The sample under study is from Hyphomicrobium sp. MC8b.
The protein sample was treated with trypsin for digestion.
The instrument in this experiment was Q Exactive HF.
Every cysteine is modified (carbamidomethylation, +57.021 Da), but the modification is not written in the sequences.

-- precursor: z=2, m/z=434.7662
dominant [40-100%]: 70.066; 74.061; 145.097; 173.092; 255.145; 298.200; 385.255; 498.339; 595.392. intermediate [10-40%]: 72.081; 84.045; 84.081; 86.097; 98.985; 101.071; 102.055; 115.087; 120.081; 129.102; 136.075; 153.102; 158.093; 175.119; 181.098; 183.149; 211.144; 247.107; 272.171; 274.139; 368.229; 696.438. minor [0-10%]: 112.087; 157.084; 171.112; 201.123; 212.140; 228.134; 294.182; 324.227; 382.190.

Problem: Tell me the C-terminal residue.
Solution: Arginine, symbol R.

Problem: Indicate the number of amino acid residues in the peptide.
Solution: It has 8 residues.

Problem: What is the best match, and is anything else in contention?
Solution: TATPLLPR (prob. 0.99)

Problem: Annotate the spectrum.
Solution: {"175.119": "y1", "272.171": "y2", "385.255": "y3", "498.339": "y4", "595.392": "y5", "298.200": "y5++", "696.438": "y6", "173.092": "b2", "274.139": "b3", "158.093": "y1-NH3", "255.145": "y2-NH3", "368.229": "y3-NH3", "74.061": "a1", "145.097": "a2", "183.149": "PL-CO internal", "211.144": "PL internal", "324.227": "PLL internal", "70.066": "immonium P", "86.097": "immonium L/I", "112.087": "immonium R-NH3"}

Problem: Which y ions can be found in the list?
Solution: y1, y2, y3, y4, y5 and y6.

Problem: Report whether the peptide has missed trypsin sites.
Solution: Count: 0.

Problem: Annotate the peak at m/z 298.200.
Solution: Assignment for m/z 298.200: y5++, i.e. the last 5 residues (PLLPR), charge 2+.